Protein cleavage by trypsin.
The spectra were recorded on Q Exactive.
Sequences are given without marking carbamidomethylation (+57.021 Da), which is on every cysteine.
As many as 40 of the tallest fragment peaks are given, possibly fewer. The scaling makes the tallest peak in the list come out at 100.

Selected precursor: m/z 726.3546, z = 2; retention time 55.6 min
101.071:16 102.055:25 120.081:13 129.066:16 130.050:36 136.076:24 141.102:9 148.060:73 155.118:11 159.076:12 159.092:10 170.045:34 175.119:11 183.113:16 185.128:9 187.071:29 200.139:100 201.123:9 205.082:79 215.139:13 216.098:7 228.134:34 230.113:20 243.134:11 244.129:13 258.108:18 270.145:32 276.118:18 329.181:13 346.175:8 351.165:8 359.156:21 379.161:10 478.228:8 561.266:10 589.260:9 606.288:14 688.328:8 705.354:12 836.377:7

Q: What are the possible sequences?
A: NITGGYVTQELAGE
Confidence: 0.99
Alternative assignments: nothing close

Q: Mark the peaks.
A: 101.071 [Imm-Q] | 102.055 [Imm-E] | 129.066 [int. AG] | 130.050 [y1-H2O] | 136.076 [Imm-Y] | 148.060 [y1] | 159.076 [int. TG] | 183.113 [int. VT-H2O] | 185.128 [int. LA] | 187.071 [y2-H2O] | 200.139 [a2] | 201.123 [int. VT] | 205.082 [y2] | 215.139 [int. IT] | 216.098 [int. TGG] | 228.134 [b2] | 230.113 [int. TQ] | 243.134 [int. EL] | 258.108 [y3-H2O] | 276.118 [y3] | 329.181 [b3] | 359.156 [int. TQE] | 379.161 [int. TGGY] | 589.260 [b6-NH3] | 606.288 [b6] | 688.328 [b7-NH3] | 705.354 [b7]

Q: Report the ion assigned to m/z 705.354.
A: The ion b7 gives the peak at m/z 705.354; it corresponds to the first 7 residues (NITGGYV), charge 1+.